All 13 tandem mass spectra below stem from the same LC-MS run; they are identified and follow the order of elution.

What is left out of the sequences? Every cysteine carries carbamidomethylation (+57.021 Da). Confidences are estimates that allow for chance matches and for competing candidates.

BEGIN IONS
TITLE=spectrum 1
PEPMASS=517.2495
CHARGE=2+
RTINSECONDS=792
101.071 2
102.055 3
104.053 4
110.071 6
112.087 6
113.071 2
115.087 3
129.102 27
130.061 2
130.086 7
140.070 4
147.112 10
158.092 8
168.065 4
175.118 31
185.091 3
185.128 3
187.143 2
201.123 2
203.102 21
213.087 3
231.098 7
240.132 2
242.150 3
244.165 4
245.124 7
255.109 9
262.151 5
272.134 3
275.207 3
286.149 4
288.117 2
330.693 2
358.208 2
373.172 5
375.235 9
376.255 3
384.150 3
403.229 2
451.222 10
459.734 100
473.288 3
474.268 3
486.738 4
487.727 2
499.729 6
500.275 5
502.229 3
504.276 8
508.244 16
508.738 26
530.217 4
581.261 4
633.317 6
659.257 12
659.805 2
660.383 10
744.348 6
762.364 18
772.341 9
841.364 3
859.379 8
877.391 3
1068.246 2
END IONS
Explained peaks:
- y1, 175.118
- y2, 262.151
- y3, 375.235
- y4, 504.276
- y5, 633.317
- y6, 762.364
- y7 2+, 459.734
- b2, 272.134
- b4, 530.217
- b5, 659.257
- b6, 772.341
- b7, 859.379
- y1-NH3, 158.092
- y2-NH3, 245.124
- y3-NH3, 358.208
- y6-H2O, 744.348
- y6-NH3 2+, 373.172
- y7-NH3 2+, 451.222
- b2-NH3, 255.109
- b3-NH3, 384.150
- b7-H2O, 841.364
- p-H2O 2+, 508.244
- p-NH3 2+, 508.738
- internal LS, 201.123
- internal RE, 286.149
- immonium E, 102.055
- immonium R-NH3, 112.087
Peptide matches: {"DREEELSR": "99%"}

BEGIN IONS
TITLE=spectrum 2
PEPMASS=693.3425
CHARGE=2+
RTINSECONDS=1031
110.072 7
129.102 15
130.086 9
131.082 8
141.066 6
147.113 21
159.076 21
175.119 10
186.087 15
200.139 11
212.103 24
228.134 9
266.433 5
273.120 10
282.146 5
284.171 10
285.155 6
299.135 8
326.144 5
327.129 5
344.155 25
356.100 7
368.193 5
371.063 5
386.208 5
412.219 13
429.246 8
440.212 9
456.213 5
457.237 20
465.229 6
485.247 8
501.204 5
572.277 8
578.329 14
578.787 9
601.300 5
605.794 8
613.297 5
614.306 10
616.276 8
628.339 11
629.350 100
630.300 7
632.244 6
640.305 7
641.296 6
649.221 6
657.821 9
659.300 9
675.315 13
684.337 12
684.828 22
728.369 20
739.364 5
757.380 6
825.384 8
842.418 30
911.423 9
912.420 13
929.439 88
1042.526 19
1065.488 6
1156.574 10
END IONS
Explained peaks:
- y1, 147.113
- y2, 284.171
- y4, 485.247
- y5, 572.277
- y7, 728.369
- y9, 929.439
- y9 2+, 465.229
- y10, 1042.526
- y11, 1156.574
- y11 2+, 578.787
- y12 2+, 614.306
- y13 2+, 657.821
- b2, 159.076
- b4, 344.155
- b5, 457.237
- b8, 757.380
- y1-H2O, 129.102
- y1-NH3, 130.086
- y8-NH3, 825.384
- y9-H2O, 911.423
- y9-NH3, 912.420
- y12-NH3 2+, 605.794
- b2-H2O, 141.066
- b3-H2O, 212.103
- b4-H2O, 326.144
- b4-NH3, 327.129
- b5-NH3, 440.212
- b7-H2O, 640.305
- b8-H2O, 739.364
- a2, 131.082
- a5, 429.246
- p-H2O 2+, 684.337
- p-NH3 2+, 684.828
- internal AN, 186.087
- internal NL-CO, 200.139
- internal NL, 228.134
- internal SAN, 273.120
- immonium H, 110.072
Peptide matches: {"ASANLSNVGSSNHK": "99%"}

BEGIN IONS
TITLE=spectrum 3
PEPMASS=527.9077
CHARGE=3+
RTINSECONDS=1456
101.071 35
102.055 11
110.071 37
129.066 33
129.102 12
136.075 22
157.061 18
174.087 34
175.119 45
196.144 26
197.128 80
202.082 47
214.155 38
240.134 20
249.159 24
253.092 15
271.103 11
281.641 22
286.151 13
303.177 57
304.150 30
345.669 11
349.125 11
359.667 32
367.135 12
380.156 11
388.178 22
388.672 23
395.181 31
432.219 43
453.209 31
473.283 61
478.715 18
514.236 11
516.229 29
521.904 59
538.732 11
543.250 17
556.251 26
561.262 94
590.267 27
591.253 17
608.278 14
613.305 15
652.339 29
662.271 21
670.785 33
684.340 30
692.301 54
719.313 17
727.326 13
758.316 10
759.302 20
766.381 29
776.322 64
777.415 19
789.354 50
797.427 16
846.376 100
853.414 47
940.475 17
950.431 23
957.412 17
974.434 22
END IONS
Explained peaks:
- y1, 175.119
- y2, 303.177
- y3, 432.219
- y4, 561.262
- y5, 692.301
- y6, 789.354
- y6 2+, 395.181
- y7, 846.376
- y8, 974.434
- y9 2+, 556.251
- y11 2+, 670.785
- y12 2+, 727.326
- b5, 608.278
- y2-NH3, 286.151
- y4-H2O, 543.250
- y8-NH3, 957.412
- y8-H2O 2+, 478.715
- y11-NH3 2+, 662.271
- b4-H2O, 453.209
- b5-H2O, 590.267
- b5-NH3, 591.253
- b6-NH3, 719.313
- b6-H2O 2+, 359.667
- b7-H2O 2+, 388.178
- b7-NH3 2+, 388.672
- a1, 101.071
- a2, 214.155
- p-H2O 3+, 521.904
- internal DH, 253.092
- internal NDH, 367.135
- immonium E, 102.055
- immonium H, 110.071
Peptide matches: {"QINDHQGPMEEQR": "99%"}

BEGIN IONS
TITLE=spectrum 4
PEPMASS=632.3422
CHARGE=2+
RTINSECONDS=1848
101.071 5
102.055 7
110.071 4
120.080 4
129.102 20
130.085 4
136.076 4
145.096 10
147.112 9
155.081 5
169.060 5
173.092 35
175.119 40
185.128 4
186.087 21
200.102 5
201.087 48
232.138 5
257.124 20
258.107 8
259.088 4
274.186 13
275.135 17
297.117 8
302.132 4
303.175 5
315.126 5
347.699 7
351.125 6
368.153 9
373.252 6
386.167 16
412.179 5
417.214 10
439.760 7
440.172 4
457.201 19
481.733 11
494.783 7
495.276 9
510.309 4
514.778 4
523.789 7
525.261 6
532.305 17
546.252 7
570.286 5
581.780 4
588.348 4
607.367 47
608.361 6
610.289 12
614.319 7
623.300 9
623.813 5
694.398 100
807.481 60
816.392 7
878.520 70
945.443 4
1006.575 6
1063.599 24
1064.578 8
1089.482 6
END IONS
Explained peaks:
- y1, 175.119
- y2, 274.186
- y3, 373.252
- y4, 510.309
- y5, 607.367
- y6, 694.398
- y6 2+, 347.699
- y7, 807.481
- y8, 878.520
- y8 2+, 439.760
- y9, 1006.575
- y10, 1063.599
- y10 2+, 532.305
- b2, 201.087
- b3, 258.107
- b4, 386.167
- b5, 457.201
- b6, 570.286
- y9-H2O 2+, 494.783
- y9-NH3 2+, 495.276
- y10-NH3 2+, 523.789
- b4-H2O, 368.153
- b5-NH3, 440.172
- a2, 173.092
- internal AI, 185.128
- internal GQ, 186.087
- internal QA, 200.102
- internal GQA, 257.124
- internal EGQ-H2O, 297.117
- internal EGQ, 315.126
- immonium Q, 101.071
- immonium E, 102.055
- immonium H, 110.071
Peptide matches: {"AEGQAISPHVVR": "99%"}

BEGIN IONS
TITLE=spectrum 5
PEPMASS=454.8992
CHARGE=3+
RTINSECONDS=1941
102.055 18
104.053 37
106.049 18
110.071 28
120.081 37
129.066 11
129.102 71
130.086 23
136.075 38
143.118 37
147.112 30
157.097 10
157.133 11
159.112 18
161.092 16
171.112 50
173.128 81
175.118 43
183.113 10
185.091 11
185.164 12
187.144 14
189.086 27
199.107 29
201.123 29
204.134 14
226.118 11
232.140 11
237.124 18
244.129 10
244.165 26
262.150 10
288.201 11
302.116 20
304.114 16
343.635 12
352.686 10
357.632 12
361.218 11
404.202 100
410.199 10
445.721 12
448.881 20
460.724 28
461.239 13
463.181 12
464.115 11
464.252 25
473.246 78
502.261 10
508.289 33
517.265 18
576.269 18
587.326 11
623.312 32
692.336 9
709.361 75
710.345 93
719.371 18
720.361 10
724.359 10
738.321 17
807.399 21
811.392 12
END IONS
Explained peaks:
- y1, 175.118
- y5, 576.269
- y6 2+, 352.686
- y7 2+, 410.199
- y8 2+, 460.724
- y9 2+, 517.265
- a1, 102.055
- a2, 189.086
Peptide matches: {"ESLLTDKDATNR": "90%"}

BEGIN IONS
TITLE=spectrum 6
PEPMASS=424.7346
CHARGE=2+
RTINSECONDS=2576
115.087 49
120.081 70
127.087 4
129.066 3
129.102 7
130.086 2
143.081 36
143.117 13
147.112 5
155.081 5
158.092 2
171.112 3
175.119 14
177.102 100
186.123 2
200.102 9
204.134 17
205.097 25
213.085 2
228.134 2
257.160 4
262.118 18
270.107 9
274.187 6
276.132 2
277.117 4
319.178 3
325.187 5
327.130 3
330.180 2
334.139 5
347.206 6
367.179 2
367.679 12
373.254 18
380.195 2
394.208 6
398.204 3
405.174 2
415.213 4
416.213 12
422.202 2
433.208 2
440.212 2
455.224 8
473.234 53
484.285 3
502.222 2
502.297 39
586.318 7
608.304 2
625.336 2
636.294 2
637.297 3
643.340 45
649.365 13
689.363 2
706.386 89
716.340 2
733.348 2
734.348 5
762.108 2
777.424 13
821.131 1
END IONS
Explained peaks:
- y1, 175.119
- y2, 274.187
- y3, 373.254
- y4, 502.297
- y5, 649.365
- y5 2+, 325.187
- y6, 706.386
- y7, 777.424
- b2, 143.081
- b3, 200.102
- y1-NH3, 158.092
- y2-NH3, 257.160
- y4-H2O, 484.285
- y6-NH3, 689.363
- a2, 115.087
- internal AG, 129.066
- internal GF-CO, 177.102
- internal GF, 205.097
- internal AGF, 276.132
- internal FE, 277.117
- internal GFE, 334.139
- internal AGFE, 405.174
- internal GFEV, 433.208
- immonium F, 120.081
Peptide matches: {"AAGFEVVR": "99%"}

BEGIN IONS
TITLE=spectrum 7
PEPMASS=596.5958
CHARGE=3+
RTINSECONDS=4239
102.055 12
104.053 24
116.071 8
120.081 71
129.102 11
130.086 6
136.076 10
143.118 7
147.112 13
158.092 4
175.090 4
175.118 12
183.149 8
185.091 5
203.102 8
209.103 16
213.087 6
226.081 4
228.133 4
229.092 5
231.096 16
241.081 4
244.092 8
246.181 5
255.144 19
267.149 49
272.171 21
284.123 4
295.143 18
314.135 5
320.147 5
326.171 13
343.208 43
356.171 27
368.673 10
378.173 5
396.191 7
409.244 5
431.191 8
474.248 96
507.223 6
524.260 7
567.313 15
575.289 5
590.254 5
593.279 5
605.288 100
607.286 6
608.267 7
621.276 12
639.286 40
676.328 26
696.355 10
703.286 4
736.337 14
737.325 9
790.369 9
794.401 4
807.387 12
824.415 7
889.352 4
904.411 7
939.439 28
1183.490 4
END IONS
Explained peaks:
- y1, 175.118
- y2, 272.171
- y3, 343.208
- y4, 474.248
- y5, 605.288
- y6, 676.328
- y7, 790.369
- y8, 904.411
- b2, 295.143
- b3, 396.191
- b10, 1183.490
- y1-NH3, 158.092
- y2-NH3, 255.144
- b4-H2O, 507.223
- b5-H2O, 608.267
- a2, 267.149
- internal TE-CO, 203.102
- internal TE-H2O, 213.087
- internal EN-H2O, 226.081
- internal NN, 229.092
- internal TE, 231.096
- internal EN, 244.092
- immonium E, 102.055
- immonium M, 104.053
- immonium F, 120.081
Peptide matches: {"FFTETEENNAMMAPR": "99%"}
Probable co-eluting peptide: AHFPADPLDQEGTYVK (3+, m/z 596.63): y1 147.112, b2 209.103, y2 246.181, b3 356.171, y3 409.244, b5 524.260, y5 567.313, b6 639.286, y6 696.355, b7 736.337, y7 824.415, y8 939.439

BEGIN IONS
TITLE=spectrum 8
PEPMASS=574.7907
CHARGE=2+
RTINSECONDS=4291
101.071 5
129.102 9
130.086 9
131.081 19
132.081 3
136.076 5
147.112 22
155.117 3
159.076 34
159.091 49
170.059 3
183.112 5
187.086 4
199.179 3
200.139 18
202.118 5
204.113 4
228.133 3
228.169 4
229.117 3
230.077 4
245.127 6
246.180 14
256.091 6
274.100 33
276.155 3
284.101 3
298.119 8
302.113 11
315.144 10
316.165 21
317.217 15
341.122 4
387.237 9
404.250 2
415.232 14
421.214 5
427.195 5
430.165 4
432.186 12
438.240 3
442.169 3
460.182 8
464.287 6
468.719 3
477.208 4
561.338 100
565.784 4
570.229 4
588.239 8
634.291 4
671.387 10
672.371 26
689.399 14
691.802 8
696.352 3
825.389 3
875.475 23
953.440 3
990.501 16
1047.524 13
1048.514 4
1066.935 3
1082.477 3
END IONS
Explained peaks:
- y1, 147.112
- y2, 246.180
- y3, 317.217
- y4, 464.287
- y5, 561.338
- y6, 689.399
- y7, 875.475
- y7 2+, 438.240
- y8, 990.501
- y9, 1047.524
- b2, 159.076
- b3, 274.100
- b4, 460.182
- b5, 588.239
- y1-H2O, 129.102
- y1-NH3, 130.086
- y2-H2O, 228.169
- y6-NH3, 672.371
- b3-H2O, 256.091
- b4-H2O, 442.169
- b5-H2O, 570.229
- a2, 131.081
- a4, 432.186
- p-H2O 2+, 565.784
- internal PF, 245.127
- internal DW, 302.113
- internal WQ, 315.144
- internal PFA, 316.165
- internal PFAV, 415.232
- immonium Q, 101.071
- immonium W, 159.091
Peptide matches: {"TGDWQPFAVK": "99%"}

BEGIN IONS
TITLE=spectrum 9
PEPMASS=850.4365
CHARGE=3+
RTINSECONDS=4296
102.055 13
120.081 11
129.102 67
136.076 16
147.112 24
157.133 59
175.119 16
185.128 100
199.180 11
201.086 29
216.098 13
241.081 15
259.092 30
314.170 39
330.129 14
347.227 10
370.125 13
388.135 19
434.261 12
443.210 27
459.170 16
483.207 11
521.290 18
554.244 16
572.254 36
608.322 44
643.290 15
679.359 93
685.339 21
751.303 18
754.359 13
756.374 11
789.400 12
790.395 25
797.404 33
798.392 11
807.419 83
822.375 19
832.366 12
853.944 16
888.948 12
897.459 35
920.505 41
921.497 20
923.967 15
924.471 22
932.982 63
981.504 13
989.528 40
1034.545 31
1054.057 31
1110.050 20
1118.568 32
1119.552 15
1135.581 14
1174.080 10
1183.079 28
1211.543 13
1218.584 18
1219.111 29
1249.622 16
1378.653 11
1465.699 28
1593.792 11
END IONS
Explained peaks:
- y1, 147.112
- y3, 347.227
- y4, 434.261
- y5, 521.290
- y6, 608.322
- y7, 679.359
- y8, 807.419
- y9, 920.505
- y10, 1034.545
- y11, 1135.581
- y12, 1249.622
- y14, 1465.699
- y15, 1593.792
- y15 2+, 797.404
- y16 2+, 853.944
- y17 2+, 897.459
- y18 2+, 932.982
- y19 2+, 989.528
- y20 2+, 1054.057
- y21 2+, 1118.568
- y22 2+, 1183.079
- b2, 185.128
- b3, 314.170
- b4, 443.210
- b5, 572.254
- b6, 685.339
- b7, 756.374
- y1-H2O, 129.102
- y8-H2O, 789.400
- y8-NH3, 790.395
- y17-NH3 2+, 888.948
- y18-H2O 2+, 923.967
- y18-NH3 2+, 924.471
- y21-NH3 2+, 1110.050
- y22-H2O 2+, 1174.080
- b5-H2O, 554.244
- a2, 157.133
- internal AE, 201.086
- internal NT, 216.098
- internal EE-H2O, 241.081
- internal EE, 259.092
- internal AEE, 330.129
- internal EEE-H2O, 370.125
- internal EEE, 388.135
- internal AEEE, 459.170
- immonium E, 102.055
Peptide matches: {"LAEEELASLKSENTNLQASSSTVK": "99%"}

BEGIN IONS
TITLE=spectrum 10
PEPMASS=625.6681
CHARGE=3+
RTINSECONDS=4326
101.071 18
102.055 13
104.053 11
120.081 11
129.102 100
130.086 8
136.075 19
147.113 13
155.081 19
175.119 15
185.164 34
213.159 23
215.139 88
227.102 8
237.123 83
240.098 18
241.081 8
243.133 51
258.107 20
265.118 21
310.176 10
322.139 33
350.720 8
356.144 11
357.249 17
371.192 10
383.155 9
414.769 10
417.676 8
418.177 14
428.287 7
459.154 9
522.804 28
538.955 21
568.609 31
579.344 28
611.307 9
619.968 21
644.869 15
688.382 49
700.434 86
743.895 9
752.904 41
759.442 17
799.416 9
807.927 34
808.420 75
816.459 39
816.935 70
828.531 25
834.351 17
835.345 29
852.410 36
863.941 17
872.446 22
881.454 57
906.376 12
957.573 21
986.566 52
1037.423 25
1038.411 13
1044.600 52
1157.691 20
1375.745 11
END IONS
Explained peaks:
- y1, 175.119
- y6, 700.434
- y6 2+, 350.720
- y7, 828.531
- y7 2+, 414.769
- y8, 957.573
- y9, 1044.600
- y9 2+, 522.804
- y10, 1157.691
- y10 2+, 579.344
- y11 2+, 644.869
- y12, 1375.745
- y12 2+, 688.382
- y13 2+, 752.904
- y14 2+, 816.935
- y15 2+, 881.454
- b2, 243.133
- b3, 371.192
- y13-H2O 2+, 743.895
- y14-H2O 2+, 807.927
- y14-NH3 2+, 808.420
- y15-H2O 2+, 872.446
- a2, 215.139
- internal EQ-H2O, 240.098
- internal EQ, 258.107
- immonium Q, 101.071
- immonium E, 102.055
- immonium M, 104.053
Peptide matches: {"IEQESMLSEKPTTLLR": "99%"}
Probable co-eluting peptide: TYGLGPYAAPIK (2+, m/z 625.84): y1 147.113, b2 265.118, b3 322.139, y3 357.249, y4 428.287, y7 759.442, y8 816.459, y10 986.566

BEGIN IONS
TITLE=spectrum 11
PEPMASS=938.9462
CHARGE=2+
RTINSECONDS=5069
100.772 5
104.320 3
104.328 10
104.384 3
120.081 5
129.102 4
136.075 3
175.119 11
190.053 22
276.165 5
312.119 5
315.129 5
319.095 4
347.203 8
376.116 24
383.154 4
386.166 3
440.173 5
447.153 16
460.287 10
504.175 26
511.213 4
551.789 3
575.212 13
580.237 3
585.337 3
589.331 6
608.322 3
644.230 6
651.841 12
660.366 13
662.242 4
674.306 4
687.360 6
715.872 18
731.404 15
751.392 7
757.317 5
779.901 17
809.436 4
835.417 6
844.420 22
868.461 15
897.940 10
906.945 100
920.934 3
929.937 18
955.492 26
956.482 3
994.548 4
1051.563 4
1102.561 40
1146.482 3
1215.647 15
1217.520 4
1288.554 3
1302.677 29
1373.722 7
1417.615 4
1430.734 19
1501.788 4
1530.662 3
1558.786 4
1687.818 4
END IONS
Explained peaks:
- y1, 175.119
- y2, 276.165
- y3, 347.203
- y4, 460.287
- y5, 589.331
- y6, 660.366
- y7, 731.404
- y8, 868.461
- y9, 955.492
- y10, 1102.561
- y10 2+, 551.789
- y11, 1215.647
- y11 2+, 608.322
- y12, 1302.677
- y12 2+, 651.841
- y13, 1373.722
- y13 2+, 687.360
- y14, 1430.734
- y14 2+, 715.872
- y15 2+, 751.392
- y16, 1558.786
- y16 2+, 779.901
- y17 2+, 844.420
- b1, 190.053
- b2, 319.095
- b3, 376.116
- b4, 447.153
- b5, 504.175
- b6, 575.212
- b7, 662.242
- b11, 1146.482
- b12, 1217.520
- b13, 1288.554
- y17-H2O 2+, 835.417
- b3-CH4SO, 312.119
- b4-CH4SO, 383.154
- b5-CH4SO, 440.173
- b6-CH4SO, 511.213
- b7-H2O, 644.230
- b8-H2O, 757.317
- p-CH4SO 2+, 906.945
- p-H2O 2+, 929.937
- internal EGAG, 315.129
- immonium F, 120.081
Peptide matches: {"[+42.0106]-M[+15.9949]EGAGASIFSHAAELATR": "99%"}

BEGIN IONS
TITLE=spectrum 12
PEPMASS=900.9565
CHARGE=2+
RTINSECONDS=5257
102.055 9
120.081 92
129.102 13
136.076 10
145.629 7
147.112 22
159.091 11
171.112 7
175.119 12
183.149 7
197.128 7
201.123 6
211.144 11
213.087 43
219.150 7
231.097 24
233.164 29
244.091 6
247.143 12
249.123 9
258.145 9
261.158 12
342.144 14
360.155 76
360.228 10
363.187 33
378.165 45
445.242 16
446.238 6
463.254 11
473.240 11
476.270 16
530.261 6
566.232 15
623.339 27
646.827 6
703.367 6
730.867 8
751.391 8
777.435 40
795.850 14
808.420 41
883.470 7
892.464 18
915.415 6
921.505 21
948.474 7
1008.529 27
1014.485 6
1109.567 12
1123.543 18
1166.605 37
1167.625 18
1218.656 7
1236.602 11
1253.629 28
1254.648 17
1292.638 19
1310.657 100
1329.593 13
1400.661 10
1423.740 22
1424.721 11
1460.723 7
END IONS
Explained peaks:
- y1, 147.112
- y3, 363.187
- y4, 476.270
- y5, 623.339
- y6, 751.391
- y7, 808.420
- y8, 921.505
- y9, 1008.529
- y11, 1166.605
- y12, 1253.629
- y13, 1310.657
- y14, 1423.740
- b2, 231.097
- b3, 378.165
- y1-H2O, 129.102
- y2-H2O, 258.145
- y12-NH3, 1236.602
- y13-H2O, 1292.638
- y13-H2O 2+, 646.827
- y14-H2O 2+, 703.367
- b2-H2O, 213.087
- b3-H2O, 360.155
- b4-H2O, 473.240
- b5-H2O, 530.261
- a1, 102.055
- internal IG, 171.112
- internal SL, 201.123
- internal FI-CO, 233.164
- internal TF, 249.123
- internal FI, 261.158
- internal LGQF, 446.238
- immonium F, 120.081
Peptide matches: {"ETFIGSGTSLGQFLSEK": "99%"}

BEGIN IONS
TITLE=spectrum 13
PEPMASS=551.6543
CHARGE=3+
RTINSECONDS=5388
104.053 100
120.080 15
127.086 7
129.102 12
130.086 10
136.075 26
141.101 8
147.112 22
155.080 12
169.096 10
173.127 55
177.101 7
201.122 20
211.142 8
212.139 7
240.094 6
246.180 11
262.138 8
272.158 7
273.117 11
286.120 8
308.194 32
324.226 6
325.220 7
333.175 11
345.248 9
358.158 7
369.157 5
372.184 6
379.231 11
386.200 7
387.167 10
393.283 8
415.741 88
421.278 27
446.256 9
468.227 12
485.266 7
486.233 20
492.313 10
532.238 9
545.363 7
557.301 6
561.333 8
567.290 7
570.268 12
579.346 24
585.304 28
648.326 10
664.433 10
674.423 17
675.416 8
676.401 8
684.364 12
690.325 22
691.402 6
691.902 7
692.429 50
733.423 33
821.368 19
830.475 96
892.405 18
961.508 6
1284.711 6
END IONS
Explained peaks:
- y1, 147.112
- y2, 246.180
- y3, 345.248
- y3 2+, 173.127
- y5, 545.363
- y6, 676.401
- y7, 733.423
- y8, 830.475
- y8 2+, 415.741
- y9, 961.508
- y13 2+, 691.402
- b2, 201.122
- b3, 272.158
- b6, 579.346
- b7, 692.429
- y1-H2O, 129.102
- y1-NH3, 130.086
- b6-H2O, 561.333
- b7-H2O, 674.423
- a7, 664.433
- internal PG-CO, 127.086
- internal AP-CO, 141.101
- internal PG, 155.080
- internal AP, 169.096
- internal PL, 211.142
- internal MPG, 286.120
- internal PPL, 308.194
- internal PLL, 324.226
- internal APPL, 379.231
- internal PGMT, 387.167
- internal PPLL, 421.278
- internal PGMTV, 486.233
- internal PGMTVV, 585.304
- immonium M, 104.053
- y13 2+ isotope, 691.902
Peptide matches: {"TVAPPLLMPGMTVVVK": "99%"}
Probable co-eluting peptide: VSNALYLAMDELADK (3+, m/z 551.61): y2 262.138, y3 333.175, b4 372.184, y4 446.256, b5 485.266, y6 690.325, y7 821.368, y8 892.405

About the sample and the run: The sample comes from Marchantia polymorpha. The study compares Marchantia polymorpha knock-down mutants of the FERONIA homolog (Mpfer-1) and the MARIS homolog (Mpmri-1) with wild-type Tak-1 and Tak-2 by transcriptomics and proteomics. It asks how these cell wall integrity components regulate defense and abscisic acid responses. Conditions of this sample: run type: fraction series; material: thallus with rhizoids; pooled conditions: Tak-1, Tak-2, Mpfer-1, Mpmri-1; extract: strong cation exchange fractionation; fraction: SCX fraction 7. Digestion enzyme: trypsin. The peptide ions were fragmented by HCD; the mass spectrometer was Q Exactive Plus.